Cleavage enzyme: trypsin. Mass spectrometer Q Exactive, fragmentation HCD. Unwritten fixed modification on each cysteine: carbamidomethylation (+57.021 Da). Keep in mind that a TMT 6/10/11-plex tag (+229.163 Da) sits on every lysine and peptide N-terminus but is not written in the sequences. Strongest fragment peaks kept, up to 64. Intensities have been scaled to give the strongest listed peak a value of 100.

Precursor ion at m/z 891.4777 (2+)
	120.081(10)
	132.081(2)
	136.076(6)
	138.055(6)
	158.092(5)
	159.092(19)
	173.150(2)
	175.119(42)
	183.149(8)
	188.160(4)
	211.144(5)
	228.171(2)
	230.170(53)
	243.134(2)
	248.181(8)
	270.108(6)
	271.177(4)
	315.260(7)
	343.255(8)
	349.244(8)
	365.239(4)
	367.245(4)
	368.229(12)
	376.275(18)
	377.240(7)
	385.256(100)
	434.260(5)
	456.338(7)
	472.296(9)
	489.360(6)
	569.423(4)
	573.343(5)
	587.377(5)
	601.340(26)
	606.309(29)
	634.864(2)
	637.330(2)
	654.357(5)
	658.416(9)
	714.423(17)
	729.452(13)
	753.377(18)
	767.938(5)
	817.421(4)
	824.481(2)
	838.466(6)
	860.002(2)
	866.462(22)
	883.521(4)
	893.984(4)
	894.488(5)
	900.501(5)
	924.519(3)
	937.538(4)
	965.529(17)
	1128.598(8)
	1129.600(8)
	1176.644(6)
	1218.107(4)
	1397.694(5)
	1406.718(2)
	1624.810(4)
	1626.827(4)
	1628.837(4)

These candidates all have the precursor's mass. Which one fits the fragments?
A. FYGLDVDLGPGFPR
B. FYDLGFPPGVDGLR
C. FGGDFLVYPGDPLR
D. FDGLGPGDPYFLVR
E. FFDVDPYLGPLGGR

FGGDFLVYPGDPLR, labeled C. b and y ion matches: 3 for A, 2 for B, 13 for C, 2 for D and 2 for E.

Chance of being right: 0.99
Assigned peaks: 385.256 [y(3)] | 230.170 [whole tag] | 175.119 [y(1)] | 606.309 [b(4)] | 866.462 [b(6)] | 753.377 [b(5)] | 965.529 [b(7)] | 368.229 [y(3)-NH3] | 120.081 [immonium F] | 183.149 [internal-PL-CO] | 349.244 [a(1)] | 1129.600 [b(8) 13C] | 1128.598 [b(8)] | 377.240 [b(1)] | 1176.644 [y(10)] | 136.076 [immonium Y] | 838.466 [a(6)] | 270.108 [internal-PGD] | 158.092 [y(1)-NH3] | 211.144 [internal-PL] | 654.357 [y(6)] | 1397.694 [b(11)] | 434.260 [b(2)] | 271.177 [y(2)-NH3] | 817.421 [y(7)] | 937.538 [a(7)] | 367.245 [y(3)-H2O] | 637.330 [y(6)-NH3]